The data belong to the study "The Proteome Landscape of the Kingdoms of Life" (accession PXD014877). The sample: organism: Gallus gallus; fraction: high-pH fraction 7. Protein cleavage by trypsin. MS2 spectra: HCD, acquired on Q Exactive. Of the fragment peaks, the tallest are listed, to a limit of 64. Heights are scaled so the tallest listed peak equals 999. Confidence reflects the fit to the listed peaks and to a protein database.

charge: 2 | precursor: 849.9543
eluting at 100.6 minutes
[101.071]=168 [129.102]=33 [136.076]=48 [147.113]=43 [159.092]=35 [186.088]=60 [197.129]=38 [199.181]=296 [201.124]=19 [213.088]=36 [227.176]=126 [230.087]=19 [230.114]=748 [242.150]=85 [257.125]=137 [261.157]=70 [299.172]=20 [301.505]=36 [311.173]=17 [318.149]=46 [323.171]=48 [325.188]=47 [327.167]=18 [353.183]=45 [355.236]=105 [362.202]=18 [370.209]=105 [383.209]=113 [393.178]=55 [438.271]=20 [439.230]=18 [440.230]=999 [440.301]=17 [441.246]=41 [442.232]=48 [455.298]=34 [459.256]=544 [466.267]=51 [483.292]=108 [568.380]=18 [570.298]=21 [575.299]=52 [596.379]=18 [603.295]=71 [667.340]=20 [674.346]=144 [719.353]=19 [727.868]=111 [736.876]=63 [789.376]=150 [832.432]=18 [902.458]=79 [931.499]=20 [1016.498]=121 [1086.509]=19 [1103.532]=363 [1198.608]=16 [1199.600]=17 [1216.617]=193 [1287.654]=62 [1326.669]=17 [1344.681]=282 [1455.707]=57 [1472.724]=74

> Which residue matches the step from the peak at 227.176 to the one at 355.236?
A gap of 128.060 fits glutamine (Q), residue mass 128.059.

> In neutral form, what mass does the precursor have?
Neutral mass = 2 × (m/z − 1.00728) = 1697.894 Da.

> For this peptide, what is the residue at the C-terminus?
Lysine, symbol K.

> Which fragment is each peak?
459.256	y(4)
1103.532	y(10)
199.181	a(2)
1344.681	y(13)
1216.617	y(11)
101.071	imm Q
789.376	y(7)
674.346	y(6)
257.125	QGA internal
227.176	b(2)
1016.498	y(9)
727.868	y(14)-H2O^2
483.292	b(5)
370.209	IQGA internal
355.236	b(3)
242.150	IQ internal
902.458	y(8)
1472.724	y(14)
261.157	y(2)
736.876	y(14)^2
1287.654	y(12)
186.088	QG internal
1455.707	y(14)-NH3
466.267	b(5)-NH3
442.232	y(4)-NH3
147.113	y(1)
441.246	y(4)-H2O
455.298	a(5)
129.102	y(1)-H2O
570.298	y(5)-NH3
299.172	IQG internal
201.124	LS internal
1086.509	y(10)-NH3
362.202	y(3)
568.380	a(6)
596.379	b(6)
327.167	QPT internal
1326.669	y(13)-H2O
1199.600	y(11)-NH3
1198.608	y(11)-H2O

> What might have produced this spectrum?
{"LIQGALSNLDSQPTNK": "confident, 99%"}

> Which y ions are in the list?
y1, y2, y3, y4, y6, y7, y8, y9, y10, y11, y12, y13 and y14.

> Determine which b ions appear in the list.
b2, b3, b5 and b6.

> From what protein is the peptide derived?
Nucleolar protein 8 (NOL8, A0A8V1A7W3, Gallus gallus), residues 801 to 816.

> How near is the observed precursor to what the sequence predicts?
With a calculated m/z of 849.9547, the error comes to -0.5 ppm.